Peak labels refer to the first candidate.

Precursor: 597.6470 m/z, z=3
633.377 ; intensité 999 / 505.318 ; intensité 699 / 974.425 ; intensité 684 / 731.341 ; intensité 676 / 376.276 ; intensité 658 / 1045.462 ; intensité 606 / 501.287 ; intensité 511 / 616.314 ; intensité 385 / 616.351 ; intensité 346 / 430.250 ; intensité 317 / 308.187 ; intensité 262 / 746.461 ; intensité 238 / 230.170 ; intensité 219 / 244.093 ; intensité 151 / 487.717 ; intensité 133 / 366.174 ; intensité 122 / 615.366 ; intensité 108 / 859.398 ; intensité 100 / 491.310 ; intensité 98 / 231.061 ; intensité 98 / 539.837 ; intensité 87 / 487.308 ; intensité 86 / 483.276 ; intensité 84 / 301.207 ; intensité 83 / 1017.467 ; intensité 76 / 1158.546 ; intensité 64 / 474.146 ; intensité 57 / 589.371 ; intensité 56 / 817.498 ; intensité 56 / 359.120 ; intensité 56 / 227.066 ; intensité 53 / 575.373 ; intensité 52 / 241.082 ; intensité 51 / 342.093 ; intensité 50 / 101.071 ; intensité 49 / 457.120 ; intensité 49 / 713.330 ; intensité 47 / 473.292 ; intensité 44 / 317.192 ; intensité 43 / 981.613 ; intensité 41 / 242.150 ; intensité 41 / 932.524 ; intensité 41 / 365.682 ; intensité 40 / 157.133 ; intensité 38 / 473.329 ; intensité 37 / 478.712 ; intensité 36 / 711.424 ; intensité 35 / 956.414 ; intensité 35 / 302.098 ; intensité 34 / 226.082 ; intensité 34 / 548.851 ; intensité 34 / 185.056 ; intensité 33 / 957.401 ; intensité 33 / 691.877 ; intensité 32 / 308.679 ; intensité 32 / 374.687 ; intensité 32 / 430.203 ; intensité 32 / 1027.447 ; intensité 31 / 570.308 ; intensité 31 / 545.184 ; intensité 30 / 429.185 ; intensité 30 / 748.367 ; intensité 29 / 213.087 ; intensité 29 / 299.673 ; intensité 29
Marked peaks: 633.377 [y3], 505.318 [y2], 974.425 [b7], 731.341 [b5], 376.276 [y1], 1045.462 [b8], 501.287 [b3], 616.314 [b4], 616.351 [y3-NH3], 430.250 [b2], 308.187 [y3-H2O^2+], 746.461 [y4], 230.170 [tag ion], 244.093 [DQ internal], 615.366 [y3-H2O], 859.398 [b6], 231.061 [N[Deamidated]D internal], 487.308 [y2-H2O], 483.276 [b3-H2O], 301.207 [b1], 1017.467 [a8], 1158.546 [b9], 474.146 [N[Deamidated]DQD internal], 817.498 [y5], 359.120 [N[Deamidated]DQ internal], 101.071 [Q immonium], 713.330 [b5-H2O], 473.292 [a3], 317.192 [y3^2+], 242.150 [IQ internal], 932.524 [y6], 956.414 [b7-H2O], 302.098 [AN[Deamidated]D internal], 957.401 [b7-NH3], 308.679 [y3-NH3^2+], 1027.447 [b8-H2O]
Possible sequences:
#1 [TMT6plex]-AEAN[Deamidated]DQDAIQEK[TMT6plex] [0.99]
Chemical formula: C69[13C]8H125N17[15N]2O29
Theoretical neutral mass: 1789.9100 Da
Precursor error: +5.1 ppm
Intensity explained: 86%
Bonds covered: 11 of 11
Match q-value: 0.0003
Protein match: Myotilin (Myot, Q9JIF9)
Protein positions: 233-244
Taxon: Mus musculus
Residues the ladder does not order: none

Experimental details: Derived from Mus musculus. The peptides result from digestion with trypsin. What were the spectra measured on? Orbitrap Fusion Lumos.